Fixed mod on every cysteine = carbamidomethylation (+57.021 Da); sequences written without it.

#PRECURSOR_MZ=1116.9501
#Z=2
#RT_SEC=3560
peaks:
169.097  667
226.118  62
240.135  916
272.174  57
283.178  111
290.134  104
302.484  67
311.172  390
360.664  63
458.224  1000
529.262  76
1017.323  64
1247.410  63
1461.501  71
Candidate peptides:
#1 TGGPDDEDDDETVDAATAPAAAE: high, 90%
Calculated monoisotopic mass: 2231.8826 Da
Observed mass: 2231.886 Da
Marked peaks: y5 (458.224), int(APA) (240.135), int(APAA) (311.172), y3 (290.134), y6 (529.262), b14 (1461.501), b10 (1017.323), b12 (1247.410)

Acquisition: The sample is from Microbacterium sp. LEw-1055. Recorded for this sample: strain: Viu22. For digestion, trypsin was used. Mass spectrometer: Q Exactive HF.